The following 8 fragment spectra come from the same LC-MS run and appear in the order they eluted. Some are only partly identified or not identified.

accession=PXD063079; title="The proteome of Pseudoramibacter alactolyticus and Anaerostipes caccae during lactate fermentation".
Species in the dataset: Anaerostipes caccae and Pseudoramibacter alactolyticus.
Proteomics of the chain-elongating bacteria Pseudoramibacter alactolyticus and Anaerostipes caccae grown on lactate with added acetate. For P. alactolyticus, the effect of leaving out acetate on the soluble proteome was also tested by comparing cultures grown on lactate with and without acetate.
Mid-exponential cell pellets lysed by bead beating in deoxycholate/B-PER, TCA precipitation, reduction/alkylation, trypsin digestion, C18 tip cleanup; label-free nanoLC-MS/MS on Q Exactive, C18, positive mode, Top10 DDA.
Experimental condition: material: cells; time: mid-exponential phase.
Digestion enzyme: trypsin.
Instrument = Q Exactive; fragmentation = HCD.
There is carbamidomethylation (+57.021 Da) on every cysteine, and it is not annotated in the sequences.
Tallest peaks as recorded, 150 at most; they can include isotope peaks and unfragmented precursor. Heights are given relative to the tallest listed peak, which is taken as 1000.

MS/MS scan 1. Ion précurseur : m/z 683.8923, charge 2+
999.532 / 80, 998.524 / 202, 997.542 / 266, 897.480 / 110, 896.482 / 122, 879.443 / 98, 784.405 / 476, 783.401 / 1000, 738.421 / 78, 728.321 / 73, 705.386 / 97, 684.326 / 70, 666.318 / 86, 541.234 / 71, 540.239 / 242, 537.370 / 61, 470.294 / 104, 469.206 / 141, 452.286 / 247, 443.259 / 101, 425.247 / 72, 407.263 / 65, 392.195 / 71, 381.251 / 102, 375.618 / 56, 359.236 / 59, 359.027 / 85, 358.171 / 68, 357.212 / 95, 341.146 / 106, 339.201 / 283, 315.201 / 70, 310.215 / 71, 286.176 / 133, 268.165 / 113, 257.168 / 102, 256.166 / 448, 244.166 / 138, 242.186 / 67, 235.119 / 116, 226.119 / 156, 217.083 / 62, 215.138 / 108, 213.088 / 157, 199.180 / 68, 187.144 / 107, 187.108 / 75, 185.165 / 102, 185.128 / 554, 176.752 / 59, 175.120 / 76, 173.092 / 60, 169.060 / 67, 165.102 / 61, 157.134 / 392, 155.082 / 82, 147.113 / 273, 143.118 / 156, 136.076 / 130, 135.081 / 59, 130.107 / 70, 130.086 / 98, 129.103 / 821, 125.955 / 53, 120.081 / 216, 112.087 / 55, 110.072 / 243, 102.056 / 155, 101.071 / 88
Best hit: IAALTLPQDQAPK via the M+1 peak
Probability correct: 0.99
Close rivals: -
Ion assignments:
y1 +K 147.113
y2 +P 244.166
y3 +A 315.201
y4 +Q 443.259
y7 +PQD 783.401
y8 +L 896.482
y9 +T 997.542
b2 +IA 185.128
b3 +A 256.166
b5 +LT 470.294
y1-H2O 129.103
y1-NH3 130.086
b5-H2O 452.286
a2 157.134
LT-CO internal 187.144
LT internal 215.138
PQ internal 226.119
ALT-H2O internal 268.165
ALT internal 286.176
LPQ internal 339.201
PQD internal 341.146
AALT internal 357.212
PQDQ internal 469.206
PQDQA internal 540.239
immonium Q 101.071
y1-H2O M+1 130.107
b3 M+1 257.168
y7 M+1 784.405
y8 M+1 897.480

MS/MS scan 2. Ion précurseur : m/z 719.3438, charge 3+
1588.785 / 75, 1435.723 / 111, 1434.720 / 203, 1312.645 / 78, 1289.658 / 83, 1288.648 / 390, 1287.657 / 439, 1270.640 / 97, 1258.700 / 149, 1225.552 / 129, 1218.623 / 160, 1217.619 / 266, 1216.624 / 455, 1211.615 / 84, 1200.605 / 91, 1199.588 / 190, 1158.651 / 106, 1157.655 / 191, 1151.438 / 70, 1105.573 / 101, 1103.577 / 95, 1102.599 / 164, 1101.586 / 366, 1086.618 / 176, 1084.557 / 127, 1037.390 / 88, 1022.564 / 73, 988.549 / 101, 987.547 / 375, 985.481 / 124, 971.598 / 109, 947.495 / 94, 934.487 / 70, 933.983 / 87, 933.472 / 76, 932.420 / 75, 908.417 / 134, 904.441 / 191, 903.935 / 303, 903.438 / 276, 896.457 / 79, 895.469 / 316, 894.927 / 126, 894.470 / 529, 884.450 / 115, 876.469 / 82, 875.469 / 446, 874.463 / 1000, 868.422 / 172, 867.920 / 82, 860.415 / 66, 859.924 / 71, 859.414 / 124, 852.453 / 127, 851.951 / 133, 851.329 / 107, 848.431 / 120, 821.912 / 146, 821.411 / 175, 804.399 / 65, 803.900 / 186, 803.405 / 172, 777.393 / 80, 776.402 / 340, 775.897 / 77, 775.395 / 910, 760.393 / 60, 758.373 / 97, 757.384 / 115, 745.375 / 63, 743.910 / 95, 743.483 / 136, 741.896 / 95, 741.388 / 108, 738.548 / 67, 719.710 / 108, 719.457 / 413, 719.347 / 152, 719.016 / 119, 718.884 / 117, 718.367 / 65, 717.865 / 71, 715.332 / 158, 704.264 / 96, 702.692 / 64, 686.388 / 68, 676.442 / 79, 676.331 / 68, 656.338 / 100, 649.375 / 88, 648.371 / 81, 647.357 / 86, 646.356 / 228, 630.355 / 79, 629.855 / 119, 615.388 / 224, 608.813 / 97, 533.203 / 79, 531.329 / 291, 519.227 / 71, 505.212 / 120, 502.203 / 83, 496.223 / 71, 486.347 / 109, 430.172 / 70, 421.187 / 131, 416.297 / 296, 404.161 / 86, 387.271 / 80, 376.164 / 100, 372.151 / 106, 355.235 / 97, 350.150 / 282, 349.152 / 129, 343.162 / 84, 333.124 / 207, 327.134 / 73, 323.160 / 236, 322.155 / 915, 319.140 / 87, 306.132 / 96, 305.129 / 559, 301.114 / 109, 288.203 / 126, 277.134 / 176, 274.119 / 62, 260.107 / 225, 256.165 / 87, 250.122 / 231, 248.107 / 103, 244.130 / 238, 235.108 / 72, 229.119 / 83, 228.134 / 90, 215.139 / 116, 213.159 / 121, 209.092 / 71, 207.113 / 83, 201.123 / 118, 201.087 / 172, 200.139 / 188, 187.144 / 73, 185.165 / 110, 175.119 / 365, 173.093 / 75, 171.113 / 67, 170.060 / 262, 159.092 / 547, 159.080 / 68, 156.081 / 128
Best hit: WYAEGNFADNLVEDDKIR via the M+1 peak
Probability correct: 0.99
Close rivals: -
Ion assignments:
y1 +R 175.119
y2 +I 288.203
y3 +K 416.297
y4 +D 531.329
y5 +D 646.356
y6 +E 775.395
y7 +V 874.463
y8 +L 987.547
y9 +N 1101.586
y10 +D 1216.624
y10++ 608.813
y11 +A 1287.657
y12 +F 1434.720
y14++ +GN 803.405
y15++ +E 867.920
y16++ +A 903.438
b2 +WY 350.150
b3 +A 421.187
y3-NH3++ 200.139
y6-H2O 757.384
y6-NH3 758.373
y9-NH3 1084.557
y10-NH3 1199.588
y11-NH3 1270.640
y15-NH3++ 859.414
y16-NH3++ 894.927
b6-NH3 704.264
b7-NH3 851.329
b9-NH3 1037.390
b10-NH3 1151.438
a2 322.155
AE-CO internal 173.093
LV-CO internal 185.165
AE internal 201.087
VE-CO internal 201.123
YA-CO internal 207.113
LV internal 213.159
NL internal 228.134
VE internal 229.119
YA internal 235.108
DK internal 244.130
EGN internal 301.114
GNF internal 319.140
DNL internal 343.162
AEGN internal 372.151
immonium W 159.092
a2 M+1 323.160
y5 M+1 647.357
y6 M+1 776.402
y14++ M+1 803.900
y14++ M+2 804.399
y15++ M+1 868.422
y7 M+1 875.469
y7 M+2 876.469
y16++ M+1 903.935
y16++ M+2 904.441
y8 M+1 988.549
y9 M+1 1102.599
y10 M+1 1217.619
y10 M+2 1218.623
y12 M+1 1435.723

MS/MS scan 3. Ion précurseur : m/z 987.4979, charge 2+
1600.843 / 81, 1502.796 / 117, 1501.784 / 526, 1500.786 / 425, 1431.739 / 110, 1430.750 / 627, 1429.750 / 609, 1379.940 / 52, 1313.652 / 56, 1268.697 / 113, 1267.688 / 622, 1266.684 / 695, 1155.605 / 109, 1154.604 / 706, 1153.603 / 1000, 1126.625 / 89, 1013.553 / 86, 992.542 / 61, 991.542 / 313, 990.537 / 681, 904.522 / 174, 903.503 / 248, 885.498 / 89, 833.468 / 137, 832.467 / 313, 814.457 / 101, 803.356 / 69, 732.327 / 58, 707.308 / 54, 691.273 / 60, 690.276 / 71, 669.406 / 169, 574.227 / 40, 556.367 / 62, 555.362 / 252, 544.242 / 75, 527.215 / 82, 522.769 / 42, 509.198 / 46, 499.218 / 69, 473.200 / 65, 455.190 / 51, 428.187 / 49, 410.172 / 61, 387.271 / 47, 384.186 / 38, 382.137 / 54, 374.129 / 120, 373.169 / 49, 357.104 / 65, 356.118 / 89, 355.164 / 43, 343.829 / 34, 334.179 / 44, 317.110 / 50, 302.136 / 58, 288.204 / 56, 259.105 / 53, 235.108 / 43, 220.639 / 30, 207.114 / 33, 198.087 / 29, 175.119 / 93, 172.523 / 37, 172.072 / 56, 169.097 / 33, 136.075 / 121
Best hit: GNSDVAYLYSAYNPAVLR via the M+1 peak
Probability correct: 0.99
Close rivals: -
Ion assignments:
y1 +R 175.119
y2 +L 288.204
y3 +V 387.271
y5 +PA 555.362
y6 +N 669.406
y7 +Y 832.467
y8 +A 903.503
y9 +S 990.537
y10 +Y 1153.603
y11 +L 1266.684
y12 +Y 1429.750
y13 +A 1500.786
b2 +GN 172.072
b3 +S 259.105
b4 +D 374.129
b5 +V 473.200
b6 +A 544.242
b4-H2O 356.118
b4-NH3 357.104
b5-H2O 455.190
b6-NH3 527.215
b7-NH3 690.276
b8-NH3 803.356
PA internal 169.097
AY-CO internal 207.114
AY internal 235.108
SDV internal 302.136
NSD internal 317.110
VAY internal 334.179
SDVA internal 373.169
immonium Y 136.075
y5 M+1 556.367
y7 M+1 833.468
y9 M+1 991.542
y9 M+2 992.542
y10 M+1 1154.604
y10 M+2 1155.605
y11 M+1 1267.688
y11 M+2 1268.697
y12 M+1 1430.750
y13 M+1 1501.784
y13 M+2 1502.796

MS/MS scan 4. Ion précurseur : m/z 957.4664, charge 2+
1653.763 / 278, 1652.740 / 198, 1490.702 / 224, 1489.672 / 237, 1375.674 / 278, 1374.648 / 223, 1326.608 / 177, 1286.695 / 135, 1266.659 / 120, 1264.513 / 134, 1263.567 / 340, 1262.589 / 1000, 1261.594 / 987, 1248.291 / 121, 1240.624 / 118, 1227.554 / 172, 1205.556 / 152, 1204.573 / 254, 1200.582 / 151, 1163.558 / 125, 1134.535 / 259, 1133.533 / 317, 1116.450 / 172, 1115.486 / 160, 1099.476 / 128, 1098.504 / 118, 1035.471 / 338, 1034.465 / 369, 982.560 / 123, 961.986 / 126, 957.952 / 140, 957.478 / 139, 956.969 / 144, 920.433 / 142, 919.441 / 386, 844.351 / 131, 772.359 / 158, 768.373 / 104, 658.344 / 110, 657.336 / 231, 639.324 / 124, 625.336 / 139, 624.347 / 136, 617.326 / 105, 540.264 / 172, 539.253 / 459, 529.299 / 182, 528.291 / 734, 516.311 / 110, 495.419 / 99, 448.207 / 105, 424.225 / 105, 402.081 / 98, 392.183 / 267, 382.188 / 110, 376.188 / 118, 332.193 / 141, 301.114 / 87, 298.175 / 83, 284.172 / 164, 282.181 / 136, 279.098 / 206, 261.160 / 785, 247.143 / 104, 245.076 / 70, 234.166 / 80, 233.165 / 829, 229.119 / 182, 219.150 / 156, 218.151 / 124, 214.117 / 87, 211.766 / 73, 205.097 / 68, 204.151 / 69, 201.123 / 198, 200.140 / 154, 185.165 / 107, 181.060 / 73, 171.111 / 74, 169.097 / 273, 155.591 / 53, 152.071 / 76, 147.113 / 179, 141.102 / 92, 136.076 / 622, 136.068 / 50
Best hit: FLYDIGAVDFDEPFHK via the M+1 peak
Probability correct: 0.99
Close rivals: -
Ion assignments:
y1 +K 147.113
y2 +H 284.172
y4 +PF 528.291
y5 +E 657.336
y6 +D 772.359
y7 +F 919.441
y8 +D 1034.465
y9 +V 1133.533
y10 +A 1204.573
y11 +G 1261.594
y12 +I 1374.648
y13 +D 1489.672
y14 +Y 1652.740
b2 +FL 261.160
b3 +Y 424.225
b4 +D 539.253
y5-H2O 639.324
a2 233.165
IG internal 171.111
DI-CO internal 201.123
DI internal 229.119
DE internal 245.076
YD internal 279.098
PFH internal 382.188
LYD internal 392.183
immonium Y 136.076
a2 M+1 234.166
y4 M+1 529.299
y5 M+1 658.344
y8 M+1 1035.471
y9 M+1 1134.535
y11 M+1 1262.589

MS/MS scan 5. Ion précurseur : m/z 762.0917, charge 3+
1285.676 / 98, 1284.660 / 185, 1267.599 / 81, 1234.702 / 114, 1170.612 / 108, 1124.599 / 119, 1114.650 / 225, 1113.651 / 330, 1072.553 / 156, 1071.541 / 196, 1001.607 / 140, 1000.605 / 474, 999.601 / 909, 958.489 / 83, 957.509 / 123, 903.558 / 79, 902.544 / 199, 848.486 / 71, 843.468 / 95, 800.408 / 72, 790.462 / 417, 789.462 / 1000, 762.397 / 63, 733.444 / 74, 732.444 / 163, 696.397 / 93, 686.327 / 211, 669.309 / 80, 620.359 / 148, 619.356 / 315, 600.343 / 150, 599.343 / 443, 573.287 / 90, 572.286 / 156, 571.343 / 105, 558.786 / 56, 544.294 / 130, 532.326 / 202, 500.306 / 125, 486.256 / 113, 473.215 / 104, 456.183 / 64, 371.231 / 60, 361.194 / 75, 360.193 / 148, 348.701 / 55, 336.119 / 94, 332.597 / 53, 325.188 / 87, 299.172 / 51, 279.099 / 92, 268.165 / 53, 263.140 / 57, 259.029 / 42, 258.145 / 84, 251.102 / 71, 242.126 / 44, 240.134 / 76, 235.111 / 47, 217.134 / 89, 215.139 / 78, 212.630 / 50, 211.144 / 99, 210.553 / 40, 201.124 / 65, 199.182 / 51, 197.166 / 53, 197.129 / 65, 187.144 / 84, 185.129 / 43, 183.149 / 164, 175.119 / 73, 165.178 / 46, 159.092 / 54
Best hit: KEDIIPFGGNVNPLGISPLFR via the M+1 peak
Probability correct: 0.99
Close rivals: -
Ion assignments:
y1 +R 175.119
y4 +PLF 532.326
y5 +S 619.356
y6 +I 732.444
y7 +G 789.462
y8 +L 902.544
y9 +P 999.601
y9++ 500.306
y10 +N 1113.651
b2 +KE 258.145
b4 +DI 486.256
b5 +I 599.343
b6 +P 696.397
b6++ 348.701
b7 +F 843.468
b9 +GG 957.509
b10 +N 1071.541
b11 +V 1170.612
b12 +N 1284.660
b2-H2O 240.134
a5 571.343
IP-CO internal 183.149
IS internal 201.124
IP internal 211.144
PLG internal 268.165
NPL internal 325.188
LGIS internal 371.231
PFGGN internal 473.215
PFGGNV internal 572.286
PFGGNV internal M+1 573.287
b5 M+1 600.343
y5 M+1 620.359
y6 M+1 733.444
y7 M+1 790.462
y9 M+1 1000.605
y9 M+2 1001.607
b10 M+1 1072.553
y10 M+1 1114.650

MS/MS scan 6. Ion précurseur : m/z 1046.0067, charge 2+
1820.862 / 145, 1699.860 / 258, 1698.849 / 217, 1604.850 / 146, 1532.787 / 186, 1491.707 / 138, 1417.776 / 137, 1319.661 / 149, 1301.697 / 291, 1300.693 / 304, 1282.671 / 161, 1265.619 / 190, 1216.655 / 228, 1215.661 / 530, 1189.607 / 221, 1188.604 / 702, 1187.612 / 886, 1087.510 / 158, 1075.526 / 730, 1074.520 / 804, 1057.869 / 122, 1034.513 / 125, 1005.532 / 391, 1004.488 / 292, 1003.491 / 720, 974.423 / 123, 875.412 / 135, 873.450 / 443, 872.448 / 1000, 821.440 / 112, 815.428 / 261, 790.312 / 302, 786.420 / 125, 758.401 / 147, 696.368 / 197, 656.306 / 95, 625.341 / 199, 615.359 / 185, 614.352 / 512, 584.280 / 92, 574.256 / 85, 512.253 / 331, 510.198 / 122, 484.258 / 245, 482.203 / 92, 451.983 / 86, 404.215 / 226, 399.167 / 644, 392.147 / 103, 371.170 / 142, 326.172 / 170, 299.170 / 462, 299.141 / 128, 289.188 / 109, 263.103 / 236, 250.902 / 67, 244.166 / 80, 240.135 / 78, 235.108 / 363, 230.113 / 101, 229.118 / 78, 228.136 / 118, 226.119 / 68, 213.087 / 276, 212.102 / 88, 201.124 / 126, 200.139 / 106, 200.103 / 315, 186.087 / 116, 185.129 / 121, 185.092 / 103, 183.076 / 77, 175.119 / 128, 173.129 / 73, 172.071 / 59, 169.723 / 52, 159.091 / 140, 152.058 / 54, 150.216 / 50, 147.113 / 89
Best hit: DFEPDWIIAMGGGSPIDAAK via the M+1 peak
Probability correct: 0.99
Close rivals: -
Ion assignments:
y1 +K 147.113
y3 +AA 289.188
y4 +D 404.215
y6 +PI 614.352
y8 +GS 758.401
y9 +G 815.428
y10 +G 872.448
y11 +M 1003.491
y12 +A 1074.520
y13 +I 1187.612
y14 +I 1300.693
y17 +PDW 1698.849
b2 +DF 263.103
b3 +E 392.147
b6 +PDW 790.312
b9 +IIA 1087.510
y2-H2O 200.139
y2-NH3 201.124
a2 235.108
GGG internal 172.071
SP internal 185.092
IA internal 185.129
PD internal 213.087
ID internal 229.118
PID internal 326.172
PDW internal 399.167
PDWI internal 512.253
PDWIIA internal 696.368
immonium W 159.091
y6 M+1 615.359
y10 M+1 873.450
y11 M+1 1004.488
y12 M+1 1075.526
y14 M+1 1301.697
y17 M+1 1699.860

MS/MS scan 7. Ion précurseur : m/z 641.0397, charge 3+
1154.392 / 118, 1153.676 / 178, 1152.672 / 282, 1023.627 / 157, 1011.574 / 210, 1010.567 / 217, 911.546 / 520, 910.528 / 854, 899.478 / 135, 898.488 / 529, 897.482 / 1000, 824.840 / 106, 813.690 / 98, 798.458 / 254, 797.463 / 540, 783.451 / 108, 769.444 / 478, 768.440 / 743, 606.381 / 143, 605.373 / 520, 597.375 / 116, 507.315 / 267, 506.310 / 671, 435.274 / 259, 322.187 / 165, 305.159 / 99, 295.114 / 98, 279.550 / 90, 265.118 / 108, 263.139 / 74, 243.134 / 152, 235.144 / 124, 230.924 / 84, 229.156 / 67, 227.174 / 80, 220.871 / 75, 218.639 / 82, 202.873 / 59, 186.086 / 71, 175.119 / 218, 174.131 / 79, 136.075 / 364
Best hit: KAGVQIEALIEYVALFR via the M+1 peak
Probability correct: 0.99
Close rivals: -
Ion assignments:
y1 +R 175.119
y2 +F 322.187
y3 +L 435.274
y4 +A 506.310
y5 +V 605.373
y6 +Y 768.440
y7 +E 897.482
y8 +I 1010.567
b6 597.375
b8 +EA 797.463
b9 +L 910.528
b10 +I 1023.627
b11 +E 1152.672
y2-NH3 305.159
LI internal 227.174
YV-CO internal 235.144
IE internal 243.134
YV internal 263.139
immonium Y 136.075
y4 M+1 507.315
y5 M+1 606.381
y6 M+1 769.444
y7 M+1 898.488
y8 M+1 1011.574
b11 M+1 1153.676

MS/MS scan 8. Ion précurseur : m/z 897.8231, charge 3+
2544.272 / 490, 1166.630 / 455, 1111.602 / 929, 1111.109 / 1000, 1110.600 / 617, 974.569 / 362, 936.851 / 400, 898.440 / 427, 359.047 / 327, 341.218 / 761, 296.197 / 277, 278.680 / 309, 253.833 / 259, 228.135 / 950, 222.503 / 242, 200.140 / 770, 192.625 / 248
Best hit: NLLEPGDTPHDN(deam)QQFLLILSAIIK via the M+1 peak
Probability correct: 0.25
Close rivals: NLLEPGDTPHDNQQFLLILSAIIK via the M+2 peak (prob. 0.15); NLLEPGDTPHDNQQ(deam)FLLILSAIIK via the M+1 peak (prob. 0.10); NLLEPGDTPHDNQ(deam)QFLLILSAIIK via the M+1 peak (prob. 0.05); anything else (prob. 0.45)
The extra dalton could be deamidation or an isotope peak.
Ion assignments (first sequence):
y20++ 1111.109
b2 +NL 228.135
b3 +L 341.218
y21-H2O++ 1166.630
a2 200.140
y20++ M+1 1111.602